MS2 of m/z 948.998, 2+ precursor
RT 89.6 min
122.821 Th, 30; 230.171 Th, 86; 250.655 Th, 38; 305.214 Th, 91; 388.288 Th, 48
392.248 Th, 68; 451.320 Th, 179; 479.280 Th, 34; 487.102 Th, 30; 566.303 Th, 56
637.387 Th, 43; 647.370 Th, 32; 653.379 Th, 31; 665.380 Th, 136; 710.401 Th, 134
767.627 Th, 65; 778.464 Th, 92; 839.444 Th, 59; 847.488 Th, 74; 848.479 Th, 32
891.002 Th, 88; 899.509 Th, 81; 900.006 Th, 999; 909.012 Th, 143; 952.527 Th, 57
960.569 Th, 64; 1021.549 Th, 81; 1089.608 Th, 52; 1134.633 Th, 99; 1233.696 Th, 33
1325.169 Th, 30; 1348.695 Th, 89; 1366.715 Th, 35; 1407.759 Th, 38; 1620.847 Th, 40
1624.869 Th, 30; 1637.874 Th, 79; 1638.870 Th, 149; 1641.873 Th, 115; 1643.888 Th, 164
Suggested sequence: [TMTpro]-SSSVLS[Phospho]LEGSDK[TMTpro] [almost certain]
Calculated monoisotopic mass: 1895.9738 Da | Bonds covered: 9 of 11 | Source protein: Pleckstrin homology domain-containing family G member 3 (Plekhg3, Q4VAC9) | Protein positions: 757-768 | Neutral mass: 1895.981 Da
Peak labels: 451.320 y1 | 653.379 y3 | 710.401 y4 | 839.444 y5 | 952.527 y6 | 392.248 b1 | 479.280 b2 | 665.380 b4 | 778.464 b5 | 1021.549 y7-H3PO4 | 1134.633 y8-H3PO4 | 1233.696 y9-H3PO4 | 1407.759 y11-H3PO4 | 647.370 b4-H2O | 847.488 b6-H3PO4 | 960.569 b7-H3PO4 | 1089.608 b8-H3PO4 | 1348.695 b11-H3PO4 | 637.387 a4 | 900.006 p-H3PO4^2 | 305.214 intact tag

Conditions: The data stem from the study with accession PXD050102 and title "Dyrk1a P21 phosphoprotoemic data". This sample is of Mus musculus origin. Digestion protease: trypsin. Mass spectrometer Orbitrap Fusion, fragmentation HCD.